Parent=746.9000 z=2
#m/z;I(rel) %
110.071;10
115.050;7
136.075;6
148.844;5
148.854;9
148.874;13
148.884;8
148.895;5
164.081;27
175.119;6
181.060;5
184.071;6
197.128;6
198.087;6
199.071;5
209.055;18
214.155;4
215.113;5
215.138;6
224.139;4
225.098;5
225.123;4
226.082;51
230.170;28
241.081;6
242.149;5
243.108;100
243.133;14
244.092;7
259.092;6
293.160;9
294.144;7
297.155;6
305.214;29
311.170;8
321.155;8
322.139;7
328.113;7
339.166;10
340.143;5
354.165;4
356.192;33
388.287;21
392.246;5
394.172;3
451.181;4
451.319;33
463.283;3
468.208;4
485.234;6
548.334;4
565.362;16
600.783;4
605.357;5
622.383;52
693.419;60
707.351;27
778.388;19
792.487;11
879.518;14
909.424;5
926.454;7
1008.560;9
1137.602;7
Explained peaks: 451.319 [y1 +K(tmtpro)]; 565.362 [y2 +N]; 622.383 [y3 +G]; 693.419 [y4 +A]; 792.487 [y5 +V]; 879.518 [y6 +S]; 1008.560 [y7 +E]; 1137.602 [y8 +E]; 243.108 [b2 +NQ]; 356.192 [b3 +L]; 485.234 [b4 +E]; 548.334 [y2-NH3]; 605.357 [y3-NH3]; 225.098 [b2-H2O]; 226.082 [b2-NH3]; 339.166 [b3-NH3]; 468.208 [b4-NH3]; 215.113 [a2]; 214.155 [int. QL-CO]; 215.138 [int. LE-CO]; 225.123 [int. LE-H2O]; 241.081 [int. EE-H2O]; 242.149 [int. QL]; 243.133 [int. LE]; 259.092 [int. EE]; 305.214 [cleaved tag]
Top hit: NQLEESVAGNK(tmtpro) (99%)
Modified residues: a TMTpro tag on K11; Formula: C56[13C]7H106N16[15N]2O23; Monoisotopic mass: 1491.7854 Da; Error: +0.0 ppm; Explained intensity: 60%; Bonds covered: 9 of 10; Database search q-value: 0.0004; Protein match: Thyroid hormone receptor interactor 11 (Trip11, B2RY51); Residues: 691-701; Species: Mus musculus; Observed mass: 1491.785 Da; Order not fixed by the main ion series: N1-Q2

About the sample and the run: The sample was taken from Mus musculus. Conditions of this sample: material: chondrocytes; extract: total protein (unenriched); fraction: 10. The sample was digested using trypsin. MS instrument: Orbitrap Fusion Lumos.